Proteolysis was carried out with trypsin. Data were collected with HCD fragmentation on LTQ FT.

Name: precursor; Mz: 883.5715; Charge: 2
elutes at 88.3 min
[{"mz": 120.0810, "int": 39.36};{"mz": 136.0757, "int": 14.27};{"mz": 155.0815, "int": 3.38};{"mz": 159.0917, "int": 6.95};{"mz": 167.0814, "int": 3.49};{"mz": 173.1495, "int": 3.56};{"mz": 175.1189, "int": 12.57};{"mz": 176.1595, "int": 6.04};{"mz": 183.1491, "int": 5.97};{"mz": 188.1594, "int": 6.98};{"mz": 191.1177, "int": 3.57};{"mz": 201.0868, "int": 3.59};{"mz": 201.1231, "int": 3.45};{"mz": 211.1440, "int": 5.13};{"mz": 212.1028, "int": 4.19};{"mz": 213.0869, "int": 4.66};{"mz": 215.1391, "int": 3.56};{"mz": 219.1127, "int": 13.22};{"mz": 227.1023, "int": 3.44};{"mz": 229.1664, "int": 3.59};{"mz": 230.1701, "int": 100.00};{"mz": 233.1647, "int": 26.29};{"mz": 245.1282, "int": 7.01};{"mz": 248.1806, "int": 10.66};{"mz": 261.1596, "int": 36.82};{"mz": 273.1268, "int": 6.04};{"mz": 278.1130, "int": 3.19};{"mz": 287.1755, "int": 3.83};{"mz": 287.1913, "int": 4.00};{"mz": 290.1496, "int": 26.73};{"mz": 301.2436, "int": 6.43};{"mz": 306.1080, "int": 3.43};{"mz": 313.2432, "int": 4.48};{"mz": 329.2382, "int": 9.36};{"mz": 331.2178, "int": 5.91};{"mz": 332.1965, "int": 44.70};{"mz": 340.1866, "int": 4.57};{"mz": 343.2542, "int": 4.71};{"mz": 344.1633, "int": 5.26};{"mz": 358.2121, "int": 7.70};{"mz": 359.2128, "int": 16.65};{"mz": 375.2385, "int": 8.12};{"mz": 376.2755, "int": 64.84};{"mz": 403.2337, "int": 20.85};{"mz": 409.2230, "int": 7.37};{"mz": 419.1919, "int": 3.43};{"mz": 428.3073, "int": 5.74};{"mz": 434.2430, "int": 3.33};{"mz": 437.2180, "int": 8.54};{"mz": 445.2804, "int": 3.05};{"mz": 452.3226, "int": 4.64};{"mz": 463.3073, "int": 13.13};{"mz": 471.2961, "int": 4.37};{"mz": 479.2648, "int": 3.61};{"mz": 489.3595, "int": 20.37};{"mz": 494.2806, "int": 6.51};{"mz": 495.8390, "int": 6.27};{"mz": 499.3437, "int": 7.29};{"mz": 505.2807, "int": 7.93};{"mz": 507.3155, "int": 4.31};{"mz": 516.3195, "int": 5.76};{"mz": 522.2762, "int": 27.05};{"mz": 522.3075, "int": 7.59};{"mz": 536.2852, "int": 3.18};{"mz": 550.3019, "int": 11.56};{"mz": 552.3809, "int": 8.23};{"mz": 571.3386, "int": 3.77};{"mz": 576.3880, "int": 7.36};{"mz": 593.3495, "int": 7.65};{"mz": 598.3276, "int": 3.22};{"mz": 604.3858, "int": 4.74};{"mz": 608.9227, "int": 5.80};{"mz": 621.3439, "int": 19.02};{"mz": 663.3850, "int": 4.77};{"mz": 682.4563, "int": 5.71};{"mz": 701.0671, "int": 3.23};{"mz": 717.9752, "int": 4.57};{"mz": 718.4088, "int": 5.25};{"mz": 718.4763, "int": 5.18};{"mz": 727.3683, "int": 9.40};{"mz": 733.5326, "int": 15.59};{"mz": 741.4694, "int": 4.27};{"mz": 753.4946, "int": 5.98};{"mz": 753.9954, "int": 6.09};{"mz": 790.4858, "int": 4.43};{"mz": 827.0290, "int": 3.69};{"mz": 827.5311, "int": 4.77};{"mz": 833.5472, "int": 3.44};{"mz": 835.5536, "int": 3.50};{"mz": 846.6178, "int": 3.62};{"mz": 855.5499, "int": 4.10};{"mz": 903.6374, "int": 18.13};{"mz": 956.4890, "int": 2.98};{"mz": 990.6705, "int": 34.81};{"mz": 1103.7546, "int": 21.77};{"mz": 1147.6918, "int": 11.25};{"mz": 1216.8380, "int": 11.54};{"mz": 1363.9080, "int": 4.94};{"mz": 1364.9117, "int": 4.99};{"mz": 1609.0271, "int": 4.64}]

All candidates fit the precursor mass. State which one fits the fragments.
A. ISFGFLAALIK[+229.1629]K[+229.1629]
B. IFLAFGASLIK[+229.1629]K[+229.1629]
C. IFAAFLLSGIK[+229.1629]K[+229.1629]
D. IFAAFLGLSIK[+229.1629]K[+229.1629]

Answer: C (IFAAFLLSGIK[+229.1629]K[+229.1629]). In terms of matched b and y ions, the counts are 5 for A, 7 for B, 19 for C and 17 for D.

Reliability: almost certain
Matched peaks: 120.08 immonium F, 230.17 cleaved tag, 233.16 a2, 261.16 b2, 290.15 FAA internal, 332.20 b3, 375.24 a4, 376.28 y1, 403.23 b4, 437.22 FAAF internal, 445.28 AFLL internal, 522.31 a5, 550.30 b5, 552.38 y6++, 608.92 y7++, 663.39 b6, 682.46 y8++, 717.98 y9++, 718.48 y9++ isotope, 733.53 y2, 753.49 y10++, 754.00 y10++ isotope, 827.03 y11++, 827.53 y11++ isotope, 846.62 y3, 903.64 y4, 990.67 y5, 1103.75 y6, 1216.84 y7, 1363.91 y8, 1364.91 y8 isotope